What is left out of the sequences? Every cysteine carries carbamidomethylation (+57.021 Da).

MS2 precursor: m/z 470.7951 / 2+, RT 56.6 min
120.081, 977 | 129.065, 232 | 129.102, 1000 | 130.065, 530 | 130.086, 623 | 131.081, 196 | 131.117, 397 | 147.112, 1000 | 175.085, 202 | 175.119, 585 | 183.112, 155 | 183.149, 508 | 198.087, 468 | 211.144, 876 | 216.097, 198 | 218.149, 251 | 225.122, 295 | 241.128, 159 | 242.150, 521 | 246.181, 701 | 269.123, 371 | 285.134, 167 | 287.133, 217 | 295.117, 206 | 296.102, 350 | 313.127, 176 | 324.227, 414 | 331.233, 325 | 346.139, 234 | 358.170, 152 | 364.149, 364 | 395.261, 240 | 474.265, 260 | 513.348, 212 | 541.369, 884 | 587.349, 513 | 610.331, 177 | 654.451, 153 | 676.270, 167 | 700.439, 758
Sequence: GASAIPLIAK, 0.99
Modifications: none
Chemical formula: C43H77N11O12
Calculated monoisotopic mass: 939.5753 Da
Mass error: +0.4 ppm
Matched intensity: 39%
Bond coverage: 7 of 9
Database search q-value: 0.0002
Taxon: Proteus mirabilis
Precursor neutral mass: 939.576 Da
Order taken from the database: G1-A2, P6-L7
Fragment annotation:
ion	m/z
b_2	129.07
y_1-H2O	129.10
y_1-NH3	130.09
y_1	147.11
b_3-H2O	198.09
b_3	216.10
y_2	218.15
b_4-H2O	269.12
b_4	287.13
int(IPL)	324.23
y_3	331.23
int(AIPL)	395.26
y_5	541.37
y_6	654.45

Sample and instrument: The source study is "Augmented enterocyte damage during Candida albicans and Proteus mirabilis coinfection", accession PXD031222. Species listed for the study: Candida albicans and Proteus mirabilis HI4320. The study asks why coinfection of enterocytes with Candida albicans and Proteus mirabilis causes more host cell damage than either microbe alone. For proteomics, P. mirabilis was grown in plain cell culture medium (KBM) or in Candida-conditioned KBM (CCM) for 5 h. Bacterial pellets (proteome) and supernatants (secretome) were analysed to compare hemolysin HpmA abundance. Sample details: strain: HI4320; medium: KBM cell culture medium; treatment: none (unconditioned medium); time: 5 h. Digestion of the proteins employed trypsin. MS instrument: Q Exactive HF.